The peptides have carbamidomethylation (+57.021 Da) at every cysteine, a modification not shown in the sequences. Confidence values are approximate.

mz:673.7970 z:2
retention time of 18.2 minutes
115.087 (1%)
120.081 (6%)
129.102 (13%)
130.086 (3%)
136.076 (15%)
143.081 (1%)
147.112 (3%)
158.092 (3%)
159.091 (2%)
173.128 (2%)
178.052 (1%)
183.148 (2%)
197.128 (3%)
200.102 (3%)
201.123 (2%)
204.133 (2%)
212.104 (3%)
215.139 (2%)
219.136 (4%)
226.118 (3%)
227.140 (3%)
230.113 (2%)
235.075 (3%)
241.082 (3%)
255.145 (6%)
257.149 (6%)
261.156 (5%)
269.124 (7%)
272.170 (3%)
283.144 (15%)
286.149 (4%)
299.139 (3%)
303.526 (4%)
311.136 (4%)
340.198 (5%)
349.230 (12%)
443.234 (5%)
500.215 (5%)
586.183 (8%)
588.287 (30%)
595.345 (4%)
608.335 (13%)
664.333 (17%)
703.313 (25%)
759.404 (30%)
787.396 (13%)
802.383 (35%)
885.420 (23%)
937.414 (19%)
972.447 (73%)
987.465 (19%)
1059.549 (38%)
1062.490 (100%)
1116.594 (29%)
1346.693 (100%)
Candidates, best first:
#1 FYSM[+15.9949]VDEFHR | fairly high, 90%
Bond coverage: 4 of 9 | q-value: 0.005 | Protein match: Mitochondrial NADH:ubiquinone oxidoreductase 19 kDa subunit (CHLRE_09g416150v5, Q6QAY3) | Residues whose order the peaks leave open: F1-Y2, S3-M4, E7-R10
What each peak is:
115.087 (1%) "none"
120.081 (6%) "immonium F"
129.102 (13%) "none"
130.086 (3%) "none"
136.076 (15%) "immonium Y"
143.081 (1%) "none"
147.112 (3%) "none"
158.092 (3%) "y1-NH3"
159.091 (2%) "none"
173.128 (2%) "none"
178.052 (1%) "none"
183.148 (2%) "none"
197.128 (3%) "none"
200.102 (3%) "none"
201.123 (2%) "none"
204.133 (2%) "none"
212.104 (3%) "none"
215.139 (2%) "none"
219.136 (4%) "none"
226.118 (3%) "none"
227.140 (3%) "none"
230.113 (2%) "none"
235.075 (3%) "none"
241.082 (3%) "none"
255.145 (6%) "none"
257.149 (6%) "none"
261.156 (5%) "none"
269.124 (7%) "none"
272.170 (3%) "none"
283.144 (15%) "a2"
286.149 (4%) "none"
299.139 (3%) "none"
303.526 (4%) "none"
311.136 (4%) "b2"
340.198 (5%) "none"
349.230 (12%) "none"
443.234 (5%) "none"
500.215 (5%) "none"
586.183 (8%) "none"
588.287 (30%) "y4"
595.345 (4%) "none"
608.335 (13%) "none"
664.333 (17%) "none"
703.313 (25%) "y5"
759.404 (30%) "none"
787.396 (13%) "none"
802.383 (35%) "y6"
885.420 (23%) "y7-CH4SO"
937.414 (19%) "none"
972.447 (73%) "y8-CH4SO"
987.465 (19%) "none"
1059.549 (38%) "none"
1062.490 (100%) "none"
1116.594 (29%) "none"
1346.693 (100%) "none"

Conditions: The sample was prepared from Chlamydomonas reinhardtii. Conditions of this sample: material: cells, membrane-enriched pellet; treatment: control (UV-B blocked); time: 16 h; medium: High Salt Medium. Enzyme: trypsin. Data were collected on Q Exactive HF.